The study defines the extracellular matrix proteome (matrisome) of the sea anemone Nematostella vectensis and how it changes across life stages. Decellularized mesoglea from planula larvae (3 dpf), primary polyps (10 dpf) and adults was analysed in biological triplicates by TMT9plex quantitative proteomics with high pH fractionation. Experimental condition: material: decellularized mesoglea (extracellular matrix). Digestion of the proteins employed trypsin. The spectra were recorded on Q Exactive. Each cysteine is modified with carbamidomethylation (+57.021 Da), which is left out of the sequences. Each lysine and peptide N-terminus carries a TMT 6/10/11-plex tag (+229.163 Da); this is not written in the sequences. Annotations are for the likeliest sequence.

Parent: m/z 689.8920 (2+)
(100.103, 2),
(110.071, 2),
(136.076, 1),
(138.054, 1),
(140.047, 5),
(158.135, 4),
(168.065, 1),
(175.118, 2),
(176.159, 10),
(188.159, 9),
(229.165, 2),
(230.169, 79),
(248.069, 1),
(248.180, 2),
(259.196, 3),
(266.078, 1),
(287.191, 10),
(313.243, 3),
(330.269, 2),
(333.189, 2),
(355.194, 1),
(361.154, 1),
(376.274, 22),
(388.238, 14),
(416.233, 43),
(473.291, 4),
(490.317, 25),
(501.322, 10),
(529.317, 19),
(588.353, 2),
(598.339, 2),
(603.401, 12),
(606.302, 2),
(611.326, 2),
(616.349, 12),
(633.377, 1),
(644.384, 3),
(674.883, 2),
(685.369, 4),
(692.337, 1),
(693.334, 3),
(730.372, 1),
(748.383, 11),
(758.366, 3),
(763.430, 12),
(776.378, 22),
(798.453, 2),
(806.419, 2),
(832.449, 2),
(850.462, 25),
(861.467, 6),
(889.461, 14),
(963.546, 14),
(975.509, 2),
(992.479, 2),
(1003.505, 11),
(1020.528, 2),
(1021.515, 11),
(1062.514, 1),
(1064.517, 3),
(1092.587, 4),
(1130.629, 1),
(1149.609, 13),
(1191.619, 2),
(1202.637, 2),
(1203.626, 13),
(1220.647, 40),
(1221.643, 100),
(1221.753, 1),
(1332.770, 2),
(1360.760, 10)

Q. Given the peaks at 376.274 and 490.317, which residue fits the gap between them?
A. The distance between the peaks is 114.043, which fits the residue mass of asparagine (N), 114.043.

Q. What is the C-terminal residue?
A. Lysine (K).

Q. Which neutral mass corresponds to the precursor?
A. (m/z − 1.00728) × 2 = 1377.769 Da.

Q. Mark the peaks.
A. 376.274 is y1 +K | 490.317 is y2 +N | 603.401 is y3 +I | 763.430 is y4 +C | 850.462 is y5 +S | 963.546 is y6 +I | 1092.587 is y7 +E | 287.191 is b1 +G | 416.233 is b2 +E | 529.317 is b3 +I | 616.349 is b4 +S | 776.378 is b5 +C | 889.461 is b6 +I | 1003.505 is b7 +N | 473.291 is y2-NH3 | 832.449 is y5-H2O | 598.339 is b4-H2O | 758.366 is b5-H2O | 259.196 is a1 | 388.238 is a2 | 501.322 is a3 | 588.353 is a4 | 748.383 is a5 | 861.467 is a6 | 975.509 is a7 | 248.069 is internal-SC | 361.154 is internal-ISC | 230.169 is intact tag

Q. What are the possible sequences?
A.
  GEISCINK | near certain, 99%

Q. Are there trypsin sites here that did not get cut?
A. None were missed.

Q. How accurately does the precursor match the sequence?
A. We calculate m/z 689.8919, so the error is +0.2 ppm.

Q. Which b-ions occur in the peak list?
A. b1, b2, b3, b4, b5, b6 and b7.

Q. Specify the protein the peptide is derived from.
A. Perl (perl, A0A0F6QLW1), residues 241 to 248.